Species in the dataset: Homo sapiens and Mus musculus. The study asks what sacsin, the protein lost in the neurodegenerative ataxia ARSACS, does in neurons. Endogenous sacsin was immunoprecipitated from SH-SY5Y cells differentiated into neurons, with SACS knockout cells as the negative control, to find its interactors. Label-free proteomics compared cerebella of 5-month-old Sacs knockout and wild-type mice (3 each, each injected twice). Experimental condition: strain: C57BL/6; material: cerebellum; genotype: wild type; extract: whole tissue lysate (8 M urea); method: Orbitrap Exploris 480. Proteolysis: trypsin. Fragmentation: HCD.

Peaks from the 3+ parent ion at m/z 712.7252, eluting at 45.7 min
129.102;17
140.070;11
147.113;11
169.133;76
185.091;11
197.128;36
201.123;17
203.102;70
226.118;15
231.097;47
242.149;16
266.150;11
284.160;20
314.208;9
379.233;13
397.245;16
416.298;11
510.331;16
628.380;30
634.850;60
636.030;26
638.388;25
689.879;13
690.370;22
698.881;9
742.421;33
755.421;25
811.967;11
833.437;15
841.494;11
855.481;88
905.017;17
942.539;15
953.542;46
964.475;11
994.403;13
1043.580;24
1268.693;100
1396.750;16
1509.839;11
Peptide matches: {"TEPVSILQPQTTVNPDRIK": "99%"}
Mods: none
Molecular formula: C93H158N26O31
Share of listed intensity explained: 93%
Cleavages seen: 14 of 18
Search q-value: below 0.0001
Neutral mass: 2135.154 Da
Fragment assignments: 129.102 (y1-H2O), 147.113 (y1), 169.133 (PV-CO internal), 197.128 (PV internal), 201.123 (SI internal), 203.102 (a2), 226.118 (QP internal), 231.097 (b2), 242.149 (LQ internal), 266.150 (PVS-H2O internal), 284.160 (PVS internal), 314.208 (SIL internal), 397.245 (PVSI internal), 416.298 (y3), 510.331 (PVSIL internal), 628.380 (y5), 634.850 (y11 2+), 636.030 (y17 3+), 638.388 (PVSILQ internal), 689.879 (y12-H2O 2+), 690.370 (y12-NH3 2+), 698.881 (y12 2+), 742.421 (y6), 755.421 (y13 2+), 811.967 (y14 2+), 841.494 (y7), 855.481 (y15 2+), 905.017 (y16 2+), 942.539 (y8), 953.542 (y17 2+), 1043.580 (y9), 1268.693 (y11), 1396.750 (y12), 1509.839 (y13)